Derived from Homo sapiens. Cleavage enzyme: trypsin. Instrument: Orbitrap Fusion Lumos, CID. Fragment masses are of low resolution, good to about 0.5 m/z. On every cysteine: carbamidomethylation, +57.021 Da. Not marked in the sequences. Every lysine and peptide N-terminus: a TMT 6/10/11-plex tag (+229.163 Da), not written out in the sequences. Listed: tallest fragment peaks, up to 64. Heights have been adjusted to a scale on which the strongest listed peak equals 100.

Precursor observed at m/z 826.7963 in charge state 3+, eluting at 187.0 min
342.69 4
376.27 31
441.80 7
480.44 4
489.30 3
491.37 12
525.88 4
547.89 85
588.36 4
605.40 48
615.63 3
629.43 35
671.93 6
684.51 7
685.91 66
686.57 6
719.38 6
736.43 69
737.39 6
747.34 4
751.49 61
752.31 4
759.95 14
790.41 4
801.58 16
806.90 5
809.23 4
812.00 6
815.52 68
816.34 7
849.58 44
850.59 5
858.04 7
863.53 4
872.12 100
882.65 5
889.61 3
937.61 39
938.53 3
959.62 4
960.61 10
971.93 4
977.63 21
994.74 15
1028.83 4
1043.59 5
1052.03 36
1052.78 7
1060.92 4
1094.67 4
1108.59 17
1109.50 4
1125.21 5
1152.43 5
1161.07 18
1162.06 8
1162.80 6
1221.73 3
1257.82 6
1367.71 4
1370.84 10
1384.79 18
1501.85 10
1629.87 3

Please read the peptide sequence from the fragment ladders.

Precursor neutral mass is 2477.367 Da (m/z 826.7963, charge state 3+).

Beginning at water plus a proton (19.018), read the y ions from the C-terminus:
y1 376.27: +357.25 = K(+229.16)
y2 491.37: +115.10 = D
y3 605.40: +114.03 = N
y4 736.43: +131.03 = M
y6 977.63: +241.20 = maybe L/I + Q; order not shown
y7 1108.59: +130.96 = M
y8 1221.73: +113.14 = L/I
y9 1384.79: +163.06 = Y
Difference between MH+ and the last y ion: 1093.58 = residues left unassigned

b series from the N-terminal end, starting value H+ (1.007):
b2 684.51: +683.50 = maybe K(+229.16) + P, after taking off the terminal +229.16; order not shown
b4 882.65: +198.14 = maybe P + T, or V + V; order not shown
b6 1094.67: +212.02 = maybe D + P, or L/I + V; order not shown
b7 1257.82: +163.15 = Y
b8 1370.84: +113.02 = L/I
b9 1501.85: +131.01 = M
b10 1629.87: +128.02 = Q

The complement of y 736.43 lies 113.08 from b 1629.87: L/I

These steps get as far as <683.50><198.14><212.02>YLMQLMNDK, leaving the gaps open. Each L may be isoleucine.

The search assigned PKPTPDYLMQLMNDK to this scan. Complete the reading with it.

- [TMT6plex]-PK[TMT6plex]: calculated 683.474, observed 683.50
- PT: calculated 198.100, observed 198.14
- PD: calculated 212.080, observed 212.02
Total: 2477.363 Da calculated, 2477.367 Da from the precursor.

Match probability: 0.99
Marked peaks: 342.69 -> b2^2 | 376.27 -> y1 | 441.80 -> b4^2 | 489.30 -> y6^2 | 491.37 -> y2 | 547.89 -> b6^2 | 588.36 -> y3-NH3 | 605.40 -> y3 | 629.43 -> b7^2 | 684.51 -> b2 | 685.91 -> b8^2 | 719.38 -> y4-NH3 | 736.43 -> y4 | 737.39 -> y4 isotope | 751.49 -> b9^2 | 815.52 -> b10^2 | 849.58 -> y5 or y12^2 | 872.12 -> b11^2 | 882.65 -> b4 | 937.61 -> b12^2 | 959.62 -> y6-H2O | 960.61 -> y6-NH3 | 977.63 -> y6 | 994.74 -> b13^2 | 1052.03 -> b14^2 | 1094.67 -> b6 | 1108.59 -> y7 | 1109.50 -> y7 isotope | 1221.73 -> y8 | 1257.82 -> b7 | 1367.71 -> y9-NH3 | 1370.84 -> b8 | 1384.79 -> y9 | 1501.85 -> b9 | 1629.87 -> b10